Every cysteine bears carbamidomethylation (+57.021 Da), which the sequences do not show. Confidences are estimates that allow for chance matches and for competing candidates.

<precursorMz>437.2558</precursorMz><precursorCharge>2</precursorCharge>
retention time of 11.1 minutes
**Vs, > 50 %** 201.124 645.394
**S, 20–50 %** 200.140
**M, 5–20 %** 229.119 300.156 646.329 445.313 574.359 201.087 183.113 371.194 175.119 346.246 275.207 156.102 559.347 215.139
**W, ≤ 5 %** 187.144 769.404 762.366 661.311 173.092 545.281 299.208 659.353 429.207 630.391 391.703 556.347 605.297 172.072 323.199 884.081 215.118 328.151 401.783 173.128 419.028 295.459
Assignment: DIAEVAKK
Confidence: 99%
Formula: C38H68N10O13 | Theoretical neutral mass: 872.4967 Da | Error: +0.4 ppm | Explained intensity: 76% | Bond coverage: 5 of 7 | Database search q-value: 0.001 | Precursor neutral mass: 872.497 Da | Residues the ladder does not order: D1-I2
Identified fragments: internal AE-CO = 173.092 | internal AK = 200.140 | internal AE = 201.087 | a2 = 201.124 | b2 = 229.119 | y2 = 275.207 | internal VAK = 299.208 | b3 = 300.156 | y6²⁺ = 323.199 | y3 = 346.246 | internal AEVA = 371.194 | y4 = 445.313 | y5-H2O = 556.347 | y5 = 574.359 | y6 = 645.394

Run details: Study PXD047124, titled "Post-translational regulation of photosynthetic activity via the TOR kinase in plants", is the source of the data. Sample: Nicotiana benthamiana. Sample details: material: leaf; treatment: biotin labelling; extract: streptavidin enrichment of biotinylated proteins. The peptides come from proteins digested with trypsin. The instrument in this experiment was Q Exactive; ions were fragmented by HCD.